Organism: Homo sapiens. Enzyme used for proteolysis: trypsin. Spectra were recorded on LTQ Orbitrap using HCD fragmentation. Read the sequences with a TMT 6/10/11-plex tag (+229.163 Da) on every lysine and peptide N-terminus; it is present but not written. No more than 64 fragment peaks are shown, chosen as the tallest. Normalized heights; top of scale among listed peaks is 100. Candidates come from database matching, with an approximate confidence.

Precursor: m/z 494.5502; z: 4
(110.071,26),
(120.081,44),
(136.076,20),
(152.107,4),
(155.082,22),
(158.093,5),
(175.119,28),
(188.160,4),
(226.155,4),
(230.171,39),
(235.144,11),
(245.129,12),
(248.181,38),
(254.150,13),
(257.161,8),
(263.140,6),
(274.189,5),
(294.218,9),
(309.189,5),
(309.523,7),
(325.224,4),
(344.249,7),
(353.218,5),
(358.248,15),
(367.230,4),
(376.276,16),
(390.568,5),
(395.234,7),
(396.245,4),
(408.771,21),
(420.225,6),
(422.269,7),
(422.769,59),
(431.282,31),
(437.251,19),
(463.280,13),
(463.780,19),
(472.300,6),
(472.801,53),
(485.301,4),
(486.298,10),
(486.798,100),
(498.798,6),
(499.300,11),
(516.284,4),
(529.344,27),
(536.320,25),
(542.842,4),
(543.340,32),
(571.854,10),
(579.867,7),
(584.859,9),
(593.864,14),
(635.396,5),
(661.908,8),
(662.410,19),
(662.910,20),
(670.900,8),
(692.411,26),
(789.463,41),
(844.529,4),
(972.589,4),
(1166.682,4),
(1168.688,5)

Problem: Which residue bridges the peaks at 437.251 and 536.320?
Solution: Peak-to-peak difference 99.069; matches valine (V), residue mass 99.068.

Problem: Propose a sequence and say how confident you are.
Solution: KQEQLTPGVVYVR, probability 0.99

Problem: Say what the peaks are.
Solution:
486.798,b4²⁺
422.769,b3²⁺
789.463,y7
230.171,whole tag
543.340,b5²⁺
175.119,y1
692.411,y6
536.320,y4
155.082,int(PG)
136.076,immonium Y
437.251,y3
358.248,b2²⁺
593.864,b6²⁺
254.150,int(PGV)
235.144,int(VY-CO)
294.218,b1²⁺
584.859,b6-H2O²⁺
670.900,b8²⁺
257.161,y2-NH3
395.234,y7²⁺
263.140,int(VY)
420.225,y3-NH3
353.218,int(PGVV)
274.189,y2
158.093,y1-NH3
844.529,b3
516.284,int(PGVVY)
972.589,b4